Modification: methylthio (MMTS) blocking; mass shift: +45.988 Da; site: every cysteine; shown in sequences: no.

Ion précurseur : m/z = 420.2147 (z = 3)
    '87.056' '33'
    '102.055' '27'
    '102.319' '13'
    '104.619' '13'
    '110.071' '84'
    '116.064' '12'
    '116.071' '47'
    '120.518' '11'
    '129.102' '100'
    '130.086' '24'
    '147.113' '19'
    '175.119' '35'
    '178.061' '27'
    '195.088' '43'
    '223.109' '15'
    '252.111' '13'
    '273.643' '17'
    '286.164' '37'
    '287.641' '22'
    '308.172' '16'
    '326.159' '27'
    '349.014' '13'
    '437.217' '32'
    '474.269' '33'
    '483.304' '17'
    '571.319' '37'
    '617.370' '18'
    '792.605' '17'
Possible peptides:
1. GHLEHNPGLER (confidence 99%)
Chemical formula: C53H83N19O17
Calculated monoisotopic mass: 1257.6214 Da
Error: +0.7 ppm
Share of listed intensity explained: 51%
Backbone bonds with an ion: 7 of 10
Protein match: 60S acidic ribosomal protein P0 (LOC103505561, A0A1S3CUK5)
Protein positions: 67-77
Measured neutral mass: 1257.622 Da
Fragment assignments:
  175.119 y1
  474.269 y4
  571.319 y5
  286.164 y5 2+
  195.088 b2
  308.172 b3
  437.217 b4
  287.641 b5 2+
  252.111 int(HN)
  87.056 imm(N)
  102.055 imm(E)
  110.071 imm(H)

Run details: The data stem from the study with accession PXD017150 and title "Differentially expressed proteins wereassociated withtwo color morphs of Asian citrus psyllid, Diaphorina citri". Sample organism: Diaphorina citri. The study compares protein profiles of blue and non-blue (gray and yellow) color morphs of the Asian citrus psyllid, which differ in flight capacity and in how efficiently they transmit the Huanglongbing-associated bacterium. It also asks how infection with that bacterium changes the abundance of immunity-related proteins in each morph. Proteolysis was carried out with trypsin. The measurements were made on Q Exactive.